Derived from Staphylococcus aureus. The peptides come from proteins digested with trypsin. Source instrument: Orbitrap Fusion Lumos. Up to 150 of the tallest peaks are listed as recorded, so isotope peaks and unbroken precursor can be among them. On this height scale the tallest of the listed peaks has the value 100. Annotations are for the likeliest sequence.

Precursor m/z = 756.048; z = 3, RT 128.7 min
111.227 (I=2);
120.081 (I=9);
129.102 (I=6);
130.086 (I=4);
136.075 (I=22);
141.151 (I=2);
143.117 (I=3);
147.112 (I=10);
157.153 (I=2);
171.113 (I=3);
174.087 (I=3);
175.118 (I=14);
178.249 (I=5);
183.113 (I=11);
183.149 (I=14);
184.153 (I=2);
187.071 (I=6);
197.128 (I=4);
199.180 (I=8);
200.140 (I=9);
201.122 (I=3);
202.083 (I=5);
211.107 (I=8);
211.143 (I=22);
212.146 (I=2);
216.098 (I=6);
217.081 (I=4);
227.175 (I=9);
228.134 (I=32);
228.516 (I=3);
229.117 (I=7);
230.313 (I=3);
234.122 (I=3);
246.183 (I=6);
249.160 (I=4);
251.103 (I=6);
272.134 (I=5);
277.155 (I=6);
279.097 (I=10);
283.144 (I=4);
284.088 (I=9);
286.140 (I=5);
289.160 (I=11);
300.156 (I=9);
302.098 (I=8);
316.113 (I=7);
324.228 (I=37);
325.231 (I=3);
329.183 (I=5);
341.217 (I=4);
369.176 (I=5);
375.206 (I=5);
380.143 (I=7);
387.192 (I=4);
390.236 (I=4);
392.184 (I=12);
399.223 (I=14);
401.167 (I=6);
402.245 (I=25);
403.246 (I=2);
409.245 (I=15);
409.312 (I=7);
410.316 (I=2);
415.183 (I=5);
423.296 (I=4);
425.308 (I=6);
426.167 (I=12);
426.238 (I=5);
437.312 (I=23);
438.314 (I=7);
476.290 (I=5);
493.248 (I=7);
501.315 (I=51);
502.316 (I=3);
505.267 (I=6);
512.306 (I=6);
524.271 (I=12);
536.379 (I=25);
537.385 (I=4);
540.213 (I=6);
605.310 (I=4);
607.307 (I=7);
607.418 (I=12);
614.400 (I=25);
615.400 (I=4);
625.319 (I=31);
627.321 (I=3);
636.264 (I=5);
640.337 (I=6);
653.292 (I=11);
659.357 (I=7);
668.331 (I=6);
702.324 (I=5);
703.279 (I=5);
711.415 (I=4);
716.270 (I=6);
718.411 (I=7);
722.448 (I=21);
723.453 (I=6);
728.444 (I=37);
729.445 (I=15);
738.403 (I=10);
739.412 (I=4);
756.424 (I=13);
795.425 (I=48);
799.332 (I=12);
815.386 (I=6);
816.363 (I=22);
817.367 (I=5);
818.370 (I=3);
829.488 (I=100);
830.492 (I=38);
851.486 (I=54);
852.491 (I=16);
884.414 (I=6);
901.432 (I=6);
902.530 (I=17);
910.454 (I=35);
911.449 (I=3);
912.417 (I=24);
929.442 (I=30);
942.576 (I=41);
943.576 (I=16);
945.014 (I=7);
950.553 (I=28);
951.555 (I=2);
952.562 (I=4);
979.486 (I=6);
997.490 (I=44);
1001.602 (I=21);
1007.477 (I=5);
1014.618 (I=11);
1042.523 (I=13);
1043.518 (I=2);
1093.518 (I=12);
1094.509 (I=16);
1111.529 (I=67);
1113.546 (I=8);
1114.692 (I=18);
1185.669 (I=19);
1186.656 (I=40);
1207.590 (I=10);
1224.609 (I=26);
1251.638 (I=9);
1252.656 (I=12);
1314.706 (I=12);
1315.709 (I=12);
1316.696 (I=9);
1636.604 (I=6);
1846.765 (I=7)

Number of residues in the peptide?
Peptide length = 19 residues.

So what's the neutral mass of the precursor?
Mass (neutral) 2265.122 Da, computed as (m/z − 1.00728) × 3.

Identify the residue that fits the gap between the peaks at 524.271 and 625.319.
The observed gap, 101.048, agrees with the residue mass of threonine (T), 101.048.

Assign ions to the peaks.
1111.529: y10, 795.425: y7, 997.490: y9, 910.454: y8, 228.134: b2, 625.319: y5, 929.442: b7, 1224.609: y11, 912.417: b7-NH3, 136.075: imm. Y, 816.363: b6, 1094.509: y10-NH3, 409.245: y3, 1042.523: b8, 524.271: y4, 392.184: internal DYL, 799.332: b6-NH3, 426.167: internal FYD, 1093.518: y10-H2O, 653.292: b5, 1207.590: y11-NH3, 738.403: y6, 147.112: y1, 1251.638: b10-H2O, 120.081: imm. F, 200.140: a2, 211.107: b2-NH3, 607.307: y5-H2O, 380.143: internal TDY, 246.183: y2, 505.267: internal DYLL, 979.486: y9-H2O, 129.102: y1-H2O, 286.140: internal DGL, 375.206: b3, 636.264: b5-NH3, 817.367: b6 isotope, 341.217: internal LLN, 130.086: y1-NH3, 390.236: internal YLL, 739.412: y6 isotope, 911.449: y8 isotope, 818.370: b6 2nd isotope, 1043.518: b8 isotope

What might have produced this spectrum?
LNFYDYLLLNSDGLTDYVK
Confidence: 99%
Other contenders: none

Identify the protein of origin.
protein-serine/threonine phosphatase (D7S40_01680, A0A641AAG6), residues 183 to 201; it is shared, with other genes numbering 6.

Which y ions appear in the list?
y1, y2, y3, y4, y5, y6, y7, y8, y9, y10 and y11.